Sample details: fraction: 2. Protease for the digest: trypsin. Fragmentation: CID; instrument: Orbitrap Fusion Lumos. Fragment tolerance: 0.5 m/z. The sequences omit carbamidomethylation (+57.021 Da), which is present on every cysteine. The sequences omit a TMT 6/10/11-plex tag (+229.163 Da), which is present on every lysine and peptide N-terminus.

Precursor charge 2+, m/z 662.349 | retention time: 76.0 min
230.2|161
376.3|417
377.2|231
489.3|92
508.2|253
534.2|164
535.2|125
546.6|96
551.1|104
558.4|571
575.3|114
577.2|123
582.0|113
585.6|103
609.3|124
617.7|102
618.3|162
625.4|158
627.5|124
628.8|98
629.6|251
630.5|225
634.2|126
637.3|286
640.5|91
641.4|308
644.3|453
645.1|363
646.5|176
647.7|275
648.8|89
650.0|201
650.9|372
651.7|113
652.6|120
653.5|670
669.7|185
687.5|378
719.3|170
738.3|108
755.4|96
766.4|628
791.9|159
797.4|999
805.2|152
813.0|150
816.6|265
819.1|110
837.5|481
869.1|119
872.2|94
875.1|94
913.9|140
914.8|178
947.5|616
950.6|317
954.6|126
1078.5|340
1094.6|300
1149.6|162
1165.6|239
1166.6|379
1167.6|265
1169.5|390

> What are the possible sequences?
#1 FMEEALQAR 0.99

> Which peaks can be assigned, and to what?
653.5 → precursor-H2O²⁺
766.4 → b4
947.5 → y8
558.4 → y5
837.5 → b5
687.5 → y6
1078.5 → b7
950.6 → b6
637.3 → b3
816.6 → y7
508.2 → b2
1149.6 → b8
609.3 → a3

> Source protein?
Dynamin-like GTPase OPA1, mitochondrial (OPA1, O60313), residues 747 to 755.